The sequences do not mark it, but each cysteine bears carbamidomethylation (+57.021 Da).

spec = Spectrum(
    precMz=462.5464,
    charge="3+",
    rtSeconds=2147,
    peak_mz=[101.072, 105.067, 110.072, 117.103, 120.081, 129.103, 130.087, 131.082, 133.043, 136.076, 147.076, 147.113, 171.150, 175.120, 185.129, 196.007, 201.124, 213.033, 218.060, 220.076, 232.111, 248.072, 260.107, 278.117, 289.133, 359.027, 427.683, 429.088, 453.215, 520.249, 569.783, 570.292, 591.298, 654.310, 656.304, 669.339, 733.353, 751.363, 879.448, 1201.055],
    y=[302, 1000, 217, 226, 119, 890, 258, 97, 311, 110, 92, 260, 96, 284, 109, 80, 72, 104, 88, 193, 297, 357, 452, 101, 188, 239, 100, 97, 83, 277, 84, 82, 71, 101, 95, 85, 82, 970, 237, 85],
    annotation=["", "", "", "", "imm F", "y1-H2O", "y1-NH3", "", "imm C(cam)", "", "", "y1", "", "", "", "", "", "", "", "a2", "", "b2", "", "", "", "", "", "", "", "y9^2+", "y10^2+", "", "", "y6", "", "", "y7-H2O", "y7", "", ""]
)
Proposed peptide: SCVCKPGFSSEK
Reliability: secure, 99%
Runners-up: nothing close
Modifications: only the fixed ones; Error: +4.2 ppm; Intensity explained: 43%; Backbone bonds with an ion: 5 of 11; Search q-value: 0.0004; Order taken from the database: S1-C2, C4-K5, G7-E11

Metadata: The sample is from Mus musculus. Protease for the digest: trypsin. Measured on Q Exactive (HCD).